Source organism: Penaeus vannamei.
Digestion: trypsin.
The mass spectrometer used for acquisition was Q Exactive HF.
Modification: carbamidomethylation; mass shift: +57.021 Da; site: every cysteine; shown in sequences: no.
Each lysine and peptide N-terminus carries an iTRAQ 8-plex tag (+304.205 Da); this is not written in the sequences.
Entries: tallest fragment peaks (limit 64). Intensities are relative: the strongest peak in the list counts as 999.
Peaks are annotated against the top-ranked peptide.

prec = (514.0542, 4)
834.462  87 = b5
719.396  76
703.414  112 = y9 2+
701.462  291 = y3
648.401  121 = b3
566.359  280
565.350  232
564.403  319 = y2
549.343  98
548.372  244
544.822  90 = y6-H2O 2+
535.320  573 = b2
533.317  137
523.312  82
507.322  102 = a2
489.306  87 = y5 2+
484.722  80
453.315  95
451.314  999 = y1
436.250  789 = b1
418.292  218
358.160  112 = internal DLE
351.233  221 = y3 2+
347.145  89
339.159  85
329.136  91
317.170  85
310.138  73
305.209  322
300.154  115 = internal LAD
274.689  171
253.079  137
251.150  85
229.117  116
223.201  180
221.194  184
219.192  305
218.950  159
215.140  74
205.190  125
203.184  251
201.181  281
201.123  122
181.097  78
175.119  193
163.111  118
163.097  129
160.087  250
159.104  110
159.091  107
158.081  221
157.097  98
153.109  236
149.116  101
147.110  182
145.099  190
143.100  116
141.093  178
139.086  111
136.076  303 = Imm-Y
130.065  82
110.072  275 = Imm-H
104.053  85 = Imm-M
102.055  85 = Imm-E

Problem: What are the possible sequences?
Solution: {"MVLADLEYIHIK": 0.99}